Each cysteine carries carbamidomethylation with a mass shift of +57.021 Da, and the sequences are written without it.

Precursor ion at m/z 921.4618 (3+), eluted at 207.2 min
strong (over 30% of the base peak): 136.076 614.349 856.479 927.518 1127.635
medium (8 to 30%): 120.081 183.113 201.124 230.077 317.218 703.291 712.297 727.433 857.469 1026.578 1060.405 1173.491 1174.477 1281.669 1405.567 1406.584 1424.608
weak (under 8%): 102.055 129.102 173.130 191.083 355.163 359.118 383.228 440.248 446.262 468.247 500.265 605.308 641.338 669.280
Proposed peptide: NDEEDAKEELYSLVTVAEIPAEGLK
Confidence: firm, 99%
Other contenders: nothing close
Mods: none
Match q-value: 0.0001
Residues the ladder does not order: N1-D2, E4-E9, Y11-S12, L13-V14, P20-A21, G23-K25
Explained peaks: imm. E = 102.055, y1-H2O = 129.102, imm. Y = 136.076, int. SL-CO = 173.130, int. SL-H2O = 183.113, int. SL = 201.124, b2 = 230.077, y3 = 317.218, int. PAEG = 355.163, b3 = 359.118, y4 = 446.262, int. PAEGL = 468.247, y5-NH3 = 500.265, y6 = 614.349, b12-H2O^2+ = 703.291, b12^2+ = 712.297, y7 = 727.433, y8 = 856.479, y9 = 927.518, y10 = 1026.578, b9 = 1060.405, y11 = 1127.635, b10 = 1173.491, b12-H2O = 1405.567

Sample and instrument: Digestion: trypsin. The mass spectrometer used for acquisition was Q Exactive.